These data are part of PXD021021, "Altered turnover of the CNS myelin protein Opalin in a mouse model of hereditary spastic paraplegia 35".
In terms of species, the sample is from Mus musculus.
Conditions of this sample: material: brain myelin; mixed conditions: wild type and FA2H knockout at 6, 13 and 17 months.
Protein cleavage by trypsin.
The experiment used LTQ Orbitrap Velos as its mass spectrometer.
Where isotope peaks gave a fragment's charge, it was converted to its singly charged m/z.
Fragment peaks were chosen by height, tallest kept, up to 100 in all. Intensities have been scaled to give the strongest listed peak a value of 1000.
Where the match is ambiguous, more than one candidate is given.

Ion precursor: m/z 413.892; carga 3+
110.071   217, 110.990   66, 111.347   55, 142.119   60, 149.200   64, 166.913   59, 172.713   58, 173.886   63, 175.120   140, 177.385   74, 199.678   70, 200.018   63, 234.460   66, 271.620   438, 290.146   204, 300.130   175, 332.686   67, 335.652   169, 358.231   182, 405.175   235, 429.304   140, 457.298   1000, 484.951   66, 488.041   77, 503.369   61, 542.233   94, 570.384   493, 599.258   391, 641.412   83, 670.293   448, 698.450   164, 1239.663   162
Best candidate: (tmt)-AGVLAGHDN(deam)R
Match probability: 99%
Modifications: a TMT 6/10/11-plex tag on the N-terminus and deamidation on N9
Elemental formula: C49[13C]4H87N16[15N]O17
Calculated monoisotopic mass: 1238.6570 Da
Matched intensity: 83%
Peak annotations: 457.30 b3; 570.38 b4; 670.29 y6; 271.62 y4(2+); 599.26 y5; 405.18 y3; 110.07 imm. H; 290.15 y2; 358.23 b2; 300.13 y5(2+); 335.65 y6(2+); 698.45 b6; 1239.66 precursor; 429.30 a3; 175.12 y1; 542.23 y4; 641.41 b5